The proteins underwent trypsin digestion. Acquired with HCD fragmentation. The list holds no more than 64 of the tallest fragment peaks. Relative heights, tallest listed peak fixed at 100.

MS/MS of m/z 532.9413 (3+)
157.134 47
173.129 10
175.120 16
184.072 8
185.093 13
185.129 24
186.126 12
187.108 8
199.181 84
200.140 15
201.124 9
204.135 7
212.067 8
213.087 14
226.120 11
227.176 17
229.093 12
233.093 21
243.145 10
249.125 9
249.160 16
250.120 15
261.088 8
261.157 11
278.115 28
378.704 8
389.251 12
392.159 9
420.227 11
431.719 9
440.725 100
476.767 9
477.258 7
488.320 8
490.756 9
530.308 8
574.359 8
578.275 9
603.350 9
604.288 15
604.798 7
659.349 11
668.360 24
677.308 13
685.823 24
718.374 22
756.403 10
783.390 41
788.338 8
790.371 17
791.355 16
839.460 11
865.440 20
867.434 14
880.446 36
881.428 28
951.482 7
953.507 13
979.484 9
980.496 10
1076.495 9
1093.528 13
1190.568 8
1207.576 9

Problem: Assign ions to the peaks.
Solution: y3 389.251, y4 488.320, y5 603.350, y6 718.374, y7 865.440, y8 979.484, y9 1093.528, y10 1207.576, y10²⁺ 604.288, y11²⁺ 685.823, b2 227.176, y9-NH3 1076.495, y11-NH3²⁺ 677.308, a2 199.181, YNN internal 392.159, y8 iso1 980.496

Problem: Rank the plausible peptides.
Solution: IIYNNNFDDVNKK, probability 98%

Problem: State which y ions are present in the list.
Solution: y3, y4, y5, y6, y7, y8, y9, y10 and y11.

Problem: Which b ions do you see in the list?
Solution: b2.

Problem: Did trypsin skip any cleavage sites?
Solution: Missed sites: 1, after K12.

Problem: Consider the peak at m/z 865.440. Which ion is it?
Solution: m/z 865.440 = y7; the last 7 residues (FDDVNKK), charge 1+.